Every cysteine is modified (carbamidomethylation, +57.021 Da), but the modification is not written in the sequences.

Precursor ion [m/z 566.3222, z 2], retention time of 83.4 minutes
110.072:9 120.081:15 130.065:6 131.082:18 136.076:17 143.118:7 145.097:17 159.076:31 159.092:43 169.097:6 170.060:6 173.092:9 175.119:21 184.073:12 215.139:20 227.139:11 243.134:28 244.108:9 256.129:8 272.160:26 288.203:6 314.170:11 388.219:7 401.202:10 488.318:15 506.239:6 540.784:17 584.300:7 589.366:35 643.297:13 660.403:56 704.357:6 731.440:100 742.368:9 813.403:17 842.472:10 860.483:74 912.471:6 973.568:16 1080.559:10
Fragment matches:
- y1, 175.119
- y2, 288.203
- y4, 488.318
- y5, 589.366
- y6, 660.403
- y7, 731.440
- y8, 860.483
- y9, 973.568
- b2, 159.076
- b3, 272.160
- b4, 401.202
- y8-18, 842.472
- a2, 131.082
- internal AT-28, 145.097
- internal AT, 173.092
- internal LE-28, 215.139
- internal LE, 243.134
- internal ALE, 314.170
Candidate peptides:
1. SALEAATSLLR: 0.99
PTMs: none; Cleavages seen: 8 of 10; Protein match: T-complex protein 1 subunit alpha (A0A0F7SK06); Residues: 527-537; Organism: Phaffia rhodozyma; Order not fixed by the main ion series: S1-A2, S8-L9

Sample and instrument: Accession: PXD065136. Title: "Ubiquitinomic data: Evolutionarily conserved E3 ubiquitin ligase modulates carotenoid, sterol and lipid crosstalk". This one is from Phaffia rhodozyma. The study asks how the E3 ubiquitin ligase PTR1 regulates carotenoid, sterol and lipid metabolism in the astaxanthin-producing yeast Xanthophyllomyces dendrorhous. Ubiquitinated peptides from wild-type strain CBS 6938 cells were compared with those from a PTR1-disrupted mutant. The sample: strain: CBS 6938; genotype: wild type; material: cells; time: 12 h culture; extract: K-ε-GG ubiquitin remnant peptide enrichment. For digestion, trypsin was used. Fragmentation was carried out by HCD, with Q Exactive HF-X as the instrument.